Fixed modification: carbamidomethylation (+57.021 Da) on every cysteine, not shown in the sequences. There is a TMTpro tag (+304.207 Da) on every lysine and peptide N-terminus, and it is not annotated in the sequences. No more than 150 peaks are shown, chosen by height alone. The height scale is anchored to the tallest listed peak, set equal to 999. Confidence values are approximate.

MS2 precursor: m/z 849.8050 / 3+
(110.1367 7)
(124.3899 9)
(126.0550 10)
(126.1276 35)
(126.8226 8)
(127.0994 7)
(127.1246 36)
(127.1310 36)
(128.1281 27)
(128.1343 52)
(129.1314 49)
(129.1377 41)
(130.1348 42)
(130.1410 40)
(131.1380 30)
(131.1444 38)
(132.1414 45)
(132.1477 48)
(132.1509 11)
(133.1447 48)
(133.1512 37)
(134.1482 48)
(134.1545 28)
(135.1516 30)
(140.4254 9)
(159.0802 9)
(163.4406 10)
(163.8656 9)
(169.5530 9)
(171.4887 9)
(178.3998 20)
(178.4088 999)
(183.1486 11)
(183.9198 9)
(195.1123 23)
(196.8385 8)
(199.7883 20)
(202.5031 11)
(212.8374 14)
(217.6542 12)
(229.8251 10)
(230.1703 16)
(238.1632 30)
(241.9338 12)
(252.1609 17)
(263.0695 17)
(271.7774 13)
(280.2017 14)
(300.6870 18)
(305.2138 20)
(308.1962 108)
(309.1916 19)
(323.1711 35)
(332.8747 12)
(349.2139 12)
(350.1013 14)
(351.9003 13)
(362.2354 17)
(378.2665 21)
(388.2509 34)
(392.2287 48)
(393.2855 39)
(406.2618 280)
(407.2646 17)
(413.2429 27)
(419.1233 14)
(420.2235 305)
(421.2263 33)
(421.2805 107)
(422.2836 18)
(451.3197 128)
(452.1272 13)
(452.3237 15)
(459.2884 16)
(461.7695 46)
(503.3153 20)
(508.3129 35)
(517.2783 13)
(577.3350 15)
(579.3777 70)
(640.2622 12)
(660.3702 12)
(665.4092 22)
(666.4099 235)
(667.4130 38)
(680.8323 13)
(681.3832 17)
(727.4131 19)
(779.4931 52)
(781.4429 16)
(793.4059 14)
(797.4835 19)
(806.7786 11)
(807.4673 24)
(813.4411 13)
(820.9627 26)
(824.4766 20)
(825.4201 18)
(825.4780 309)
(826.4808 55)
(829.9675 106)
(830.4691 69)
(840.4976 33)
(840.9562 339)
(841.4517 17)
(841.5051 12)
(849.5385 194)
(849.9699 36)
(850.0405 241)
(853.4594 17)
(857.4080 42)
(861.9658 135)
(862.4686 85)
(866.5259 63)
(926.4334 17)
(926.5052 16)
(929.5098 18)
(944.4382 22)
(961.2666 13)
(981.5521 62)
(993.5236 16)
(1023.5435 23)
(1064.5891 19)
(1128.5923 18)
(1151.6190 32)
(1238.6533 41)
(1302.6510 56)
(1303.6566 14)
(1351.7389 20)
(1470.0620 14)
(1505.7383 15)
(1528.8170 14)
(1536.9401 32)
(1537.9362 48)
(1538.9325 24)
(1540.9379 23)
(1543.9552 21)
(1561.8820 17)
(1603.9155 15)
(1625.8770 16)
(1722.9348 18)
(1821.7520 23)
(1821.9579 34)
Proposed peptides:
- TPPPQPPLISSM[Oxidation]DSISQK (0.99)
Mods: oxidation on M12
Molecular formula: C100[13C]14H189N23[15N]4O35S
Calculated monoisotopic mass: 2546.3911 Da
Precursor mass error: +0.8 ppm
Bond coverage: 13 of 17
Protein: Ankyrin repeat and SAM domain-containing protein 1A (ANKS1A, Q92625)
Fragment assignments: 126.13 = reporter ion | 127.12 = reporter ion | 127.13 = reporter ion | 128.13 = reporter ion | 128.13 = reporter ion | 129.13 = reporter ion | 129.14 = reporter ion | 130.13 = reporter ion | 130.14 = reporter ion | 131.14 = reporter ion | 131.14 = reporter ion | 132.14 = reporter ion | 132.15 = reporter ion | 132.15 = reporter ion | 133.14 = reporter ion | 133.15 = reporter ion | 134.15 = reporter ion | 134.15 = reporter ion | 135.15 = reporter ion | 305.21 = tag ion | 308.20 = int(PPL) | 323.17 = int(PPQ) | 350.10 = int(SM[Oxidation]D) | 378.27 = a1 | 406.26 = b1 | 407.26 = b1 iso1 | 420.22 = int(PPPQ) | 421.23 = int(PPPQ) iso1 | 421.28 = int(PPLI) | 422.28 = int(PPLI) iso1 | 451.32 = y1 | 452.32 = y1 iso1 | 503.32 = b2 | 508.31 = int(PPLIS) | 517.28 = int(PPPQP) | 579.38 = y2 | 666.41 = y3 | 667.41 = y3 iso1 | 779.49 = y4 | 781.44 = y12-CH4SO 2+ | 797.48 = a5 | 807.47 = b5-H2O | 813.44 = y12 2+ | 825.48 = b5 | 826.48 = b5 iso1 | 829.97 = y13-CH4SO 2+ | 830.47 = y13-CH4SO 2+ iso1 | 853.46 = y13-NH3 2+ | 861.97 = y13 2+ | 862.47 = y13 2+ iso1 | 866.53 = y5 | 981.55 = y6 | 1064.59 = y7-CH4SO | 1128.59 = y7 | 1151.62 = y8-CH4SO | 1238.65 = y9-CH4SO | 1302.65 = y9 | 1303.66 = y9 iso1 | 1351.74 = y10-CH4SO | 1528.82 = y11 | 1561.88 = y12-CH4SO | 1625.88 = y12 | 1722.93 = y13

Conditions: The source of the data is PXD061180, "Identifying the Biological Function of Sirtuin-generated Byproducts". Sample species: Homo sapiens. Sample conditions: strain: HCT116; material: cell lysate; extract: soluble fraction after 48-58 °C heat gradient; multiplexed treatments: water control, O-acetyl-ADP-ribose, ADP-ribose, nicotinamide, NAD, AMP (1 mM each). The proteins were cleaved with trypsin. Instrument and fragmentation method: Orbitrap Fusion Lumos, HCD.